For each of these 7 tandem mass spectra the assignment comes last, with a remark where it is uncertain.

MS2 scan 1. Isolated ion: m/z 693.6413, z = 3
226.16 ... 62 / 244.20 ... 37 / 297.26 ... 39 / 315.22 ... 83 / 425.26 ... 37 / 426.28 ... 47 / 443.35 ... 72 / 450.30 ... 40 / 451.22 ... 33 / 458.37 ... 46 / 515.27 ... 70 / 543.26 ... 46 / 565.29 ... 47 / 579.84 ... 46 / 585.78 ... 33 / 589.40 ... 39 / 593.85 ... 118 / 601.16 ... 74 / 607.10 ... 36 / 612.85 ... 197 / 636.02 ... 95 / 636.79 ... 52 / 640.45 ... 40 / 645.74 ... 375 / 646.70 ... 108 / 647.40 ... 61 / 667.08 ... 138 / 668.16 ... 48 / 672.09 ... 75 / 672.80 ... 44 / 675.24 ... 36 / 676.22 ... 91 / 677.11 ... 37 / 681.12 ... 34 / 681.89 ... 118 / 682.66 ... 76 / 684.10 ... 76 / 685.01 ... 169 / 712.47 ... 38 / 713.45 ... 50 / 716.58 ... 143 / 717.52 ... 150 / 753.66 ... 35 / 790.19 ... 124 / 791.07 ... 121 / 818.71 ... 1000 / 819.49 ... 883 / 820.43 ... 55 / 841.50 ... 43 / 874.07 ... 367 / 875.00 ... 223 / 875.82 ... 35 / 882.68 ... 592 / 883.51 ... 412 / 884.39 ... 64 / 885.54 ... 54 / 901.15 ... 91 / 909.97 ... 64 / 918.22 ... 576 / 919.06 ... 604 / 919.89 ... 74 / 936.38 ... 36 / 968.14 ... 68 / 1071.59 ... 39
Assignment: GSVAQGFVM[Oxidation]N[Deamidated]GENVEDHSGK
Certainty: 95%
Calculated mass: 2077.9011 Da; Precursor mass error: +0.5 ppm; Order not fixed by the main ion series: G1-S2, G11-E15, D16-K20
Peak assignments:
226.16: b3-18
244.20: b3
315.22: b4
425.26: b5-18
426.28: b5-17
543.26: y5
593.85: y11^2
612.85: y17^3
645.74: y18^3 or b13-18^2
647.40: b7
667.08: y12^2
716.58: y13^2
790.19: y14^2
818.71: y15^2
874.07: y16-18^2
882.68: y16^2
918.22: y17^2
968.14: y18^2
1071.59: y10

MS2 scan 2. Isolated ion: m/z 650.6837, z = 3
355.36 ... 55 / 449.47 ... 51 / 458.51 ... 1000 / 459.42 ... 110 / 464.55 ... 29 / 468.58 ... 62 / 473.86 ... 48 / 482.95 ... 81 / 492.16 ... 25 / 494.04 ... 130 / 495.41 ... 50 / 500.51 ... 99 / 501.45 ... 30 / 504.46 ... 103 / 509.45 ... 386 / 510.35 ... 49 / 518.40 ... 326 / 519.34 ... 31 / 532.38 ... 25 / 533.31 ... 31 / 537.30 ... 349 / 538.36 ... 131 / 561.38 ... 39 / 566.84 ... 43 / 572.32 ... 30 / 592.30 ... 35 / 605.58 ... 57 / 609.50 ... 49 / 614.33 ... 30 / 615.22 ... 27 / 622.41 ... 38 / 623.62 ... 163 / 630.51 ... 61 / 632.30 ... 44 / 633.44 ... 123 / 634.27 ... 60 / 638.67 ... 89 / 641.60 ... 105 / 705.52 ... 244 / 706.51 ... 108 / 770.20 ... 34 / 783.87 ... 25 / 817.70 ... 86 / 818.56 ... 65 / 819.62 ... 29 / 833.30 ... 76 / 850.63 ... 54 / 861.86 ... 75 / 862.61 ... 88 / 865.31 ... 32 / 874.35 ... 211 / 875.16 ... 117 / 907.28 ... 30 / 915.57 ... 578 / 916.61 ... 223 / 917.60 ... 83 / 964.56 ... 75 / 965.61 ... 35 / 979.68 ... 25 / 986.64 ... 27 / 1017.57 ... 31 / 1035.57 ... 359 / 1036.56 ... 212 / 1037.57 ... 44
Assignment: TTGGFKN[Deamidated]GSLAPLGSMLIGK
Certainty: 90%
Calculated mass: 1949.0292 Da; Precursor mass error: +0.0 ppm; Order not fixed by the main ion series: T1-K6, G8-L10, G14-S15, M16-K20
Peak assignments:
458.51: y9^2
482.95: b10^2
494.04: y10^2
509.45: b11-18^2
518.40: b11^2
561.38: y5
566.84: b12^2
592.30: b6
622.41: y13^2
623.62: b13^2
630.51: y6-18
705.52: y7
706.51: y7 M+1
817.70: y16^2 or b17^2
874.35: b18^2 or y18^2
915.57: y9
916.61: y9 M+1
964.56: b10
965.61: b10 M+1
986.64: y10
1035.57: b11
1036.56: b11 M+1

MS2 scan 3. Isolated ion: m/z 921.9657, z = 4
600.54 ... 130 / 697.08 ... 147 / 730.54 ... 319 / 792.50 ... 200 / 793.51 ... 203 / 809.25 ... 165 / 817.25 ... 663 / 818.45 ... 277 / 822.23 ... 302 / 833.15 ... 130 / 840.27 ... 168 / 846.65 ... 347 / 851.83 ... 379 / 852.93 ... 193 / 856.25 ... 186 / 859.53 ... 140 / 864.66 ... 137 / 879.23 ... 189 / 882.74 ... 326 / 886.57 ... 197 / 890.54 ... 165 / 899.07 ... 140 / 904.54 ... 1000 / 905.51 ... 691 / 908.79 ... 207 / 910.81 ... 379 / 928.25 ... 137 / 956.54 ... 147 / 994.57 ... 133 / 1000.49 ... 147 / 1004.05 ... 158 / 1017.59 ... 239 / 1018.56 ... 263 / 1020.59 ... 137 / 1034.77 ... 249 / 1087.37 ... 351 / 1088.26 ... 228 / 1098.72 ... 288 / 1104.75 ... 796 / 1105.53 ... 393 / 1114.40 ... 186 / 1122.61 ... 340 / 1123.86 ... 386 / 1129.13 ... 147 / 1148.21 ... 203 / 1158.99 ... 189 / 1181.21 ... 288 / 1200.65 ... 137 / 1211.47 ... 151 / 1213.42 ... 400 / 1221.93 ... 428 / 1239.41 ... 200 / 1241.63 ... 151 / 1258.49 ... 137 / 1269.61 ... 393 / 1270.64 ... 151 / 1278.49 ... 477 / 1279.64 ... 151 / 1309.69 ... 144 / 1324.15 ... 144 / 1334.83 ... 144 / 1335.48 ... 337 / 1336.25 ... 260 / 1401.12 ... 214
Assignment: VRDLAGN[Deamidated]GVVESSNNQAIDTMAPTLIISDDNVGAVK
Certainty: 50%
Other possibilities: VRDLAGNGVVESSNN[Deamidated]QAIDTMAPTLIISDDNVGAVK (confidence 15%); VRDLAGNGVVESSN[Deamidated]NQAIDTMAPTLIISDDNVGAVK (confidence 15%); VRDLAGNGVVESSNNQAIDTMAPTLIISDDN[Deamidated]VGAVK (confidence 5%)
These differ only in where the modification sits.
Peak assignments (first sequence):
817.25: y8
904.54: y9
905.51: y9 M+1
1000.49: y10-17
1017.59: y10
1087.37: b21^2
1122.61: b22^2
1200.65: y23^2
1221.93: b24^2
1278.49: b25^2
1334.83: b26^2

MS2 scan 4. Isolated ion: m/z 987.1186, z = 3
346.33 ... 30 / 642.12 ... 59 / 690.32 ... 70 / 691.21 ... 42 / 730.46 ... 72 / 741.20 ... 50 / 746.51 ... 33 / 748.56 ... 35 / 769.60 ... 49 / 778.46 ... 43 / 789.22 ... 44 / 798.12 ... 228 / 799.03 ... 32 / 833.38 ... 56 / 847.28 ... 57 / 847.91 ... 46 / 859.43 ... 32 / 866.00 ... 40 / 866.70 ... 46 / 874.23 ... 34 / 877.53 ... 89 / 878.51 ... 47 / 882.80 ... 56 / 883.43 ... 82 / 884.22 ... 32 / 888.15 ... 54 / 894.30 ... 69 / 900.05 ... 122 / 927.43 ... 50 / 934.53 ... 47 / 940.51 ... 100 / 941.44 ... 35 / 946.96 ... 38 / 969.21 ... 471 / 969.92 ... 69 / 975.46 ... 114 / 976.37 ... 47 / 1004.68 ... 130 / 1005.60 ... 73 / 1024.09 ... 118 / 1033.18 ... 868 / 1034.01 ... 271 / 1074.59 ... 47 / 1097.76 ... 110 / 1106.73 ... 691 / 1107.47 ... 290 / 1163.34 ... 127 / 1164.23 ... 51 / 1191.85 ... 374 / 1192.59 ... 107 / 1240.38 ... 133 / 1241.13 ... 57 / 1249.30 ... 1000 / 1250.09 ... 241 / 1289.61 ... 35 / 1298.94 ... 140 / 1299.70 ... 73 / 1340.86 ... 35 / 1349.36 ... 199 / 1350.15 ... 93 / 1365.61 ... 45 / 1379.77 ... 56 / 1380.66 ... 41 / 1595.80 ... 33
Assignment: MMTVN[Deamidated]GLFGAGDAVGGTPHAFSSGSFTEGR
Certainty: 85%
Calculated mass: 2958.3276 Da; Precursor mass error: +2.1 ppm; Order not fixed by the main ion series: D12-V14, G16-T17, P18-A20, S22-R30
Peak assignments:
690.32: y13^2
730.46: b7-18
769.60: y15^2
798.12: y16^2
877.53: b8-18
878.51: b8-18 M+1
900.05: y28^3
927.43: y9
940.51: y19^2
969.21: y20^2
1004.68: y21^2
1024.09: y22-18^2
1033.18: y22^2
1074.59: y10
1097.76: y23-18^2
1106.73: y23^2
1163.34: y24^2
1191.85: y25^2
1249.30: y26^2
1289.61: y27-18^2
1298.94: y27^2
1349.36: y28^2
1365.61: b14
1379.77: y13
1380.66: y13 M+1

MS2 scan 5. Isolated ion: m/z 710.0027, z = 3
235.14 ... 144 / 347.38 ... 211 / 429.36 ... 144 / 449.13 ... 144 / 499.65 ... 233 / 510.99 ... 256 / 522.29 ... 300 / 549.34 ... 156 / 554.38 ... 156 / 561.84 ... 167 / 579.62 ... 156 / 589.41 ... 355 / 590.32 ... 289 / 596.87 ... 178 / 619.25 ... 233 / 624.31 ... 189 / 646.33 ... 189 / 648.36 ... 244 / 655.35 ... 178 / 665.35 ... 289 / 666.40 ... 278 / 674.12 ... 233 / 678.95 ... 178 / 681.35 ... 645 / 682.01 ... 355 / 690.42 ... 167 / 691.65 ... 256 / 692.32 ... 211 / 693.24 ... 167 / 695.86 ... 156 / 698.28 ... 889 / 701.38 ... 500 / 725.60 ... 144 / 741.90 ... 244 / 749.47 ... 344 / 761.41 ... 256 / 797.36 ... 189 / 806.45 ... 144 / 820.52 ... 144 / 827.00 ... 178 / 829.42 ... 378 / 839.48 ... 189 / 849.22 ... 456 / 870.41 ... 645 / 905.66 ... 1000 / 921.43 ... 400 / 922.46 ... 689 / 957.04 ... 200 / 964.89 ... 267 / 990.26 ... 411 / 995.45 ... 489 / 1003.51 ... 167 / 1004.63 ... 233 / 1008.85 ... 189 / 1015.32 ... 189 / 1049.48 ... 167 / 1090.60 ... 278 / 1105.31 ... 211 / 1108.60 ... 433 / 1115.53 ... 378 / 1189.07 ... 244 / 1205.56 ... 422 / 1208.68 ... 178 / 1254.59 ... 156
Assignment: SSDVSLGDAYIVTADDISN[Deamidated]GK
Certainty: 90%
Calculated mass: 2126.9855 Da; Precursor mass error: +0.3 ppm; Order not fixed by the main ion series: S1-V4, A9-Y10, D15-S18, N19-K21
Peak assignments:
510.99: y10^2
589.41: b6
646.33: b7
681.35: b14-18^2
690.42: b14^2
741.90: y14^2
749.47: y7
761.41: b8
820.52: y8
827.00: y16^2
870.41: y17^2
905.66: b18^2
921.43: y9
995.45: b10
1090.60: b11-18
1108.60: b11

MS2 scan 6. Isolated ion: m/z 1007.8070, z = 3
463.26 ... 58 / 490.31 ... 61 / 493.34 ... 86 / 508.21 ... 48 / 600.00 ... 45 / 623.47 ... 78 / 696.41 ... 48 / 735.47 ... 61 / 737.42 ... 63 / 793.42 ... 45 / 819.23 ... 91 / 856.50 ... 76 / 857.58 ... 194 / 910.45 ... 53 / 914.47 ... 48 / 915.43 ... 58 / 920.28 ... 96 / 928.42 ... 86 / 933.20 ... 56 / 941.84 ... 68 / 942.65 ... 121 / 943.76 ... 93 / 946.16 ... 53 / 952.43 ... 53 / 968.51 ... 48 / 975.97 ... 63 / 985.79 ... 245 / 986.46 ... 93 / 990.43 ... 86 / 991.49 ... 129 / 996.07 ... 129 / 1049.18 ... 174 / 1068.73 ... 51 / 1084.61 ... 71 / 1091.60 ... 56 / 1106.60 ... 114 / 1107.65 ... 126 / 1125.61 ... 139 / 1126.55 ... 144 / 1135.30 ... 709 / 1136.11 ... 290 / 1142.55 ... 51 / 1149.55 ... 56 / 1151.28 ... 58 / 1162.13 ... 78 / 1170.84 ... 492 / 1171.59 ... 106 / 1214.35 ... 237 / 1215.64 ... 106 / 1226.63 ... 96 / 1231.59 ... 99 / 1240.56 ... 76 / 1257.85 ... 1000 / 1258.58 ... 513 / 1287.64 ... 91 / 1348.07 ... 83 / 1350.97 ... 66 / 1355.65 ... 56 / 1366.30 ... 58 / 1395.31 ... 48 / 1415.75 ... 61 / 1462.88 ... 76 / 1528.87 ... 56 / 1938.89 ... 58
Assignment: SSFSVSSAGDVN[Deamidated]GDGLDDLIVGAPHAGFNSK
Certainty: 45%
Peak assignments:
490.31: b5-18
493.34: y10^2
508.21: b5
623.47: y6
735.47: b8-18
857.58: y8
910.45: y9-18
928.42: y9
933.20: y19-18^2
941.84: y19^2
968.51: y10-17
990.43: y20-18^2
1049.18: y21^2
1084.61: y11
1106.60: y22^2
1135.30: y23^2
1170.84: y24^2
1214.35: y25^2
1226.63: b26-18^2
1257.85: y26^2
1350.97: y28^2

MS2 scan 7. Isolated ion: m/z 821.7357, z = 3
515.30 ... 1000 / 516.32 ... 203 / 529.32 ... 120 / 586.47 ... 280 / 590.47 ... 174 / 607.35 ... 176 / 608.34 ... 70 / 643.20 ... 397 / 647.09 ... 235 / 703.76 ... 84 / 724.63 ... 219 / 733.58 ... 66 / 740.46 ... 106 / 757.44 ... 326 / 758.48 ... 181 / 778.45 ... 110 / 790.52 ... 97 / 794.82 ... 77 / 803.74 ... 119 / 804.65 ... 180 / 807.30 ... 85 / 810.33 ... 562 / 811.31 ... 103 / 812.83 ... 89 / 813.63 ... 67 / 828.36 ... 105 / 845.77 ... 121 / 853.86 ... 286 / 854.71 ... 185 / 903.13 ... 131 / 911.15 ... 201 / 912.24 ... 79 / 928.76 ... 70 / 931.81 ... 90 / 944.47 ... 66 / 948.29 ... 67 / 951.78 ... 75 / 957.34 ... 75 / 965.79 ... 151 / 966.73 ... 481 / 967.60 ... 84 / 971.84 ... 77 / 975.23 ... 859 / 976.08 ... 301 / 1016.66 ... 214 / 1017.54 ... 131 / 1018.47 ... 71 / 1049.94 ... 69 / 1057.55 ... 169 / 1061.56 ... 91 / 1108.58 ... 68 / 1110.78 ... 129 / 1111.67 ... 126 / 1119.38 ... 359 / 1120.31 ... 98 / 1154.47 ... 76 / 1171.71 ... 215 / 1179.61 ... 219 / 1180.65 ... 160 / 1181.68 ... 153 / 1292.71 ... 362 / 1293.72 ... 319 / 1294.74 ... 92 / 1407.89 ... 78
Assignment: LIDFLREEYINNN[Deamidated]ANQPNER
Certainty: 60%
Other possibilities: LIDFLREEYINN[Deamidated]NANQPNER (confidence 30%)
These differ only in where the modification sits.
Peak assignments (first sequence):
515.30: y4
516.32: y4 M+1
529.32: y9^2
586.47: y10^2
590.47: b9^2
643.20: y11^2 or y5
647.09: b10^2
703.76: b11^2
724.63: y12^2
740.46: b6-18 or y6-17
757.44: y6
828.36: y7
853.86: b14^2 or y14^2
911.15: b15^2
931.81: y15^2
975.23: b16^2
1016.66: b8
1017.54: b8 M+1
1057.55: y9
1061.56: y17^2
1119.38: y18^2
1154.47: y10-17
1179.61: b9
1180.65: b9 M+1
1292.71: b10
1293.72: b10 M+1

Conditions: Organisms in this study: Bathymodiolus thermophilus and Bathymodiolus azoricus. Sample details: material: gill tissue. Digestion protease: trypsin. Fragment tolerance: 0.5 m/z.